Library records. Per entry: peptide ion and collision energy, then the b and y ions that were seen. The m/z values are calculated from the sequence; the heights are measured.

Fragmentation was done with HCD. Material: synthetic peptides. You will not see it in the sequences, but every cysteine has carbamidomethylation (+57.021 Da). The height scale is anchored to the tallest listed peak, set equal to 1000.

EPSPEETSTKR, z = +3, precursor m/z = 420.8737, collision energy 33
[175.119,310] (y1)|[227.103,302] (b2)|[246.150,45] (y4(2+))|[296.674,142] (y5(2+))
[303.214,100] (y2)|[314.135,100] (b3)|[361.196,94] (y6(2+))|[404.262,155] (y3)
[425.717,177] (y7(2+))|[474.243,1000] (y8(2+))|[491.294,302] (y4)|[517.759,246] (y9(2+))
[592.341,519] (y5)|[721.384,696] (y6)|[850.427,743] (y7)|[947.479,57] (y8)

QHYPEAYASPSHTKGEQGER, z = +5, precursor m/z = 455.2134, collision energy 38
[175.119,615] (y1)|[266.125,686] (b2)|[347.841,56] (y9(3+))|[361.183,275] (y3)
[409.202,284] (y11(3+))|[429.188,1000] (b3)|[438.213,40] (y12(3+))|[452.728,46] (y8(2+))
[489.242,346] (y4)|[521.257,356] (y9(2+))|[564.773,368] (y10(2+))|[613.300,573] (y11(2+))
[618.284,57] (y5)|[655.283,127] (b5)|[656.816,213] (y12(2+))|[675.306,987] (y6)
[692.334,128] (y13(2+))|[803.401,735] (y7)|[904.448,875] (y8)|[1041.507,129] (y9)
[1128.539,184] (y10)

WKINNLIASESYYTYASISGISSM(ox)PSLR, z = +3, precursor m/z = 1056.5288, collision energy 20
[175.119,71] (y1)|[288.203,25] (y2)|[472.288,409] (y4)|[619.323,83] (y5)
[625.824,39] (y12(2+))|[706.355,179] (y6)|[791.899,33] (b13(2+))|[793.387,420] (y7)
[793.398,420] (y15(2+))|[842.422,37] (b14(2+))|[874.930,29] (y16(2+))|[882.520,38] (b7)
[906.471,159] (y8)|[953.557,46] (b8)|[956.461,58] (y17(2+))|[959.473,115] (b16(2+))
[963.493,446] (y9)|[1002.989,99] (b17(2+))|[1050.525,1000] (y10)|[1059.531,56] (b18(2+))
[1103.047,72] (b19(2+))|[1131.557,63] (b20(2+))|[1163.609,83] (y11)|[1188.099,76] (b21(2+))
[1250.641,165] (y12)|[1321.678,78] (y13)|[1348.649,79] (b24(2+))|[1419.727,31] (b12)
[1484.741,42] (y14)

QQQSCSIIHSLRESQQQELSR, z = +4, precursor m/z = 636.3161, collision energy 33
[175.119,117] (y1)|[257.124,114] (b2)|[262.151,54] (y2)|[375.235,132] (y3)
[385.183,28] (b3)|[504.278,128] (y4)|[533.273,360] (y13(3+))|[570.968,88] (y14(3+))
[608.662,29] (y15(3+))|[630.818,41] (y10(2+))|[637.673,145] (y16(3+))|[687.360,129] (y11(2+))
[691.016,208] (y17(3+))|[720.027,332] (y18(3+))|[730.876,635] (y12(2+))|[760.395,64] (y6)
[762.713,66] (y19(3+))|[799.406,1000] (y13(2+))|[855.948,525] (y14(2+))|[912.490,91] (y15(2+))
[956.006,171] (y16(2+))|[975.485,26] (y8)|[1036.021,59] (y17(2+))|[1079.537,49] (y18(2+))
[1104.528,23] (y9)

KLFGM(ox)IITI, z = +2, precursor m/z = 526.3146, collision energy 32
[132.102,461] (y1)|[233.150,1000] (y2)|[242.186,62] (b2)|[297.159,121] (b5(2+))
[346.234,11] (y3)|[353.701,9] (b6(2+))|[389.255,64] (b3)|[446.276,63] (b4)
[460.767,133] (b8(2+))|[593.312,423] (b5)|[706.396,844] (b6)|[819.480,403] (b7)
[920.527,166] (b8)

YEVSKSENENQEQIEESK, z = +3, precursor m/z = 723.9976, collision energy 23
[147.113,16] (y1)|[234.145,92] (y2)|[293.113,670] (b2)|[363.187,76] (y3)
[367.190,11] (y6(2+))|[392.182,117] (b3)|[431.711,14] (y7(2+))|[469.217,9] (b8(2+))
[479.214,27] (b4)|[492.230,141] (y4)|[495.741,56] (y8(2+))|[533.738,53] (b9(2+))
[552.762,79] (y9(2+))|[590.759,69] (b10(2+))|[605.314,101] (y5)|[607.309,25] (b5)
[617.283,21] (y10(2+))|[654.789,161] (b11(2+))|[674.305,30] (y11(2+))|[694.341,11] (b6)
[719.310,140] (b12(2+))|[733.373,179] (y6)|[738.826,8] (y12(2+))|[782.342,34] (y13(2+))
[783.339,92] (b13(2+))|[823.383,28] (b7)|[839.881,59] (b14(2+))|[846.390,41] (y14(2+))
[862.415,227] (y7)|[889.906,325] (y15(2+))|[904.403,46] (b15(2+))|[937.426,27] (b8)
[939.440,1000] (y16(2+))|[968.924,47] (b16(2+))|[990.474,83] (y8)|[1003.961,127] (y17(2+))
[1012.440,15] (b17(2+))|[1066.469,51] (b9)|[1104.517,54] (y9)|[1180.512,32] (b10)
[1233.559,5] (y10)|[1308.570,11] (b11)|[1437.613,4] (b12)

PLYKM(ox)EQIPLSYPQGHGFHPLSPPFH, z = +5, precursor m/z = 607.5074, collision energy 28
[156.077,701] (y1)|[211.144,651] (b2)|[303.145,54] (y2)|[360.187,61] (y9(3+))
[374.207,60] (b3)|[397.713,302] (y7(2+))|[400.198,133] (y3)|[453.723,394] (b7(2+))
[466.243,32] (y8(2+))|[497.251,669] (y4)|[510.265,231] (b8(2+))|[518.925,423] (y14(3+))
[558.792,60] (b9(2+))|[573.279,110] (y15(3+))|[584.283,333] (y5)|[602.290,161] (y16(3+))
[615.334,49] (b10(2+))|[636.817,78] (y11(2+))|[639.985,111] (y17(3+))|[649.338,27] (b5)
[658.850,38] (b11(2+))|[665.328,191] (y12(2+))|[672.336,748] (y18(3+))|[697.367,77] (y6)
[729.357,66] (y13(2+))|[747.370,39] (b19(3+))|[777.884,1000] (y14(2+))|[778.380,990] (b6)
[788.908,25] (b13(2+))|[794.420,316] (y7)|[846.426,36] (b22(3+))|[859.415,88] (y15(2+))
[902.931,349] (y16(2+))|[906.439,292] (b7)|[931.478,89] (y8)|[959.473,111] (y17(2+))
[1008.000,54] (y18(2+))|[1019.523,231] (b8)|[1078.547,37] (y9)|[1135.568,62] (y10)

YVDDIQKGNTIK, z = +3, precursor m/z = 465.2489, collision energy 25
[147.113,45] (y1)|[260.197,9] (y2)|[263.139,80] (b2)|[330.706,8] (y6(2+))
[361.245,7] (y3)|[378.166,7] (b3)|[394.735,14] (y7(2+))|[451.277,75] (y8(2+))
[475.287,3] (y4)|[493.193,15] (b4)|[508.790,78] (y9(2+))|[532.309,66] (y5)
[566.304,1000] (y10(2+))|[567.775,2] (b10(2+))|[606.277,6] (b5)|[615.838,509] (y11(2+))
[660.404,58] (y6)|[788.462,40] (y7)|[901.547,7] (y8)|[1016.573,6] (y9)
[1134.543,2] (b10)

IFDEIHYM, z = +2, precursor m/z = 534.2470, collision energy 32
[150.058,34] (y1)|[261.160,207] (b2)|[313.122,145] (y2)|[376.187,58] (b3)
[378.190,11] (b6(2+))|[450.181,1000] (y3)|[477.705,22] (y7(2+))|[505.229,78] (b4)
[563.265,181] (y4)|[618.313,12] (b5)|[692.307,177] (y5)|[755.372,26] (b6)
[807.334,918] (y6)|[954.403,781] (y7)

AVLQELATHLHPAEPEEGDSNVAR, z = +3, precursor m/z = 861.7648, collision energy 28
[171.113,638] (b2)|[175.119,255] (y1)|[284.197,313] (b3)|[412.255,137] (b4)
[537.247,526] (y10(2+))|[541.298,277] (b5)|[546.299,298] (y5)|[607.338,244] (b11(2+))
[654.382,67] (b6)|[685.813,932] (y13(2+))|[691.383,145] (b13(2+))|[718.348,284] (y7)
[754.342,502] (y14(2+))|[755.904,656] (b14(2+))|[810.884,376] (y15(2+))|[847.390,150] (y8)
[879.414,234] (y16(2+))|[929.938,397] (y17(2+))|[933.473,74] (b17(2+))|[963.526,71] (b9)
[965.456,661] (y18(2+))|[976.433,77] (y9)|[1019.497,79] (b19(2+))|[1021.998,596] (y19(2+))
[1073.486,1000] (y10)|[1076.610,161] (b10)|[1086.519,745] (y20(2+))|[1150.549,589] (y21(2+))
[1202.528,199] (y11)|[1207.091,345] (y22(2+))|[1213.669,375] (b11)|[1273.566,115] (y12)
[1370.618,540] (y13)|[1507.677,104] (y14)|[1510.801,88] (b14)

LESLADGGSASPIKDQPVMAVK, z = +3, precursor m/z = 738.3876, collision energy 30
[147.113,281] (y1)|[243.134,884] (b2)|[246.181,127] (y2)|[317.218,142] (y3)
[330.166,409] (b3)|[443.250,53] (b4)|[448.259,106] (y4)|[508.284,41] (y9(2+))
[613.352,107] (y11(2+))|[644.380,112] (y6)|[656.868,98] (y12(2+))|[764.414,115] (y15(2+))
[772.439,67] (y7)|[792.924,502] (y16(2+))|[850.438,785] (y17(2+))|[885.956,847] (y18(2+))
[887.466,89] (y8)|[942.498,221] (y19(2+))|[986.014,1000] (y20(2+))|[1050.536,145] (y21(2+))
[1225.697,193] (y11)

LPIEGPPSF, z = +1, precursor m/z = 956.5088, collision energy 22
[211.144,25] (b2)|[253.118,3] (y2)|[324.228,12] (b3)|[350.171,33] (y3)
[447.224,1000] (y4)|[453.271,200] (b4)|[504.245,427] (y5)|[510.292,132] (b5)
[607.345,143] (b6)|[633.288,229] (y6)|[704.398,31] (b7)|[746.372,55] (y7)
[791.430,160] (b8)|[843.425,160] (y8)

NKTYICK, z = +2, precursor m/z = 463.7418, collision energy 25
[147.113,172] (y1)|[243.145,223] (b2)|[307.143,226] (y2)|[344.193,80] (b3)
[406.720,218] (y6(2+))|[420.228,102] (y3)|[507.256,33] (b4)|[583.291,252] (y4)
[620.340,72] (b5)|[684.339,1000] (y5)|[780.371,60] (b6)|[812.433,31] (y6)

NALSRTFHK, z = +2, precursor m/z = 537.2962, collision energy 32
[147.113,1000] (y1)|[186.087,270] (b2)|[284.172,185] (y2)|[444.756,197] (y7(2+))
[464.243,376] (b8(2+))|[480.275,332] (y8(2+))|[775.421,552] (y6)|[790.421,532] (b7)
[888.505,348] (y7)|[927.480,615] (b8)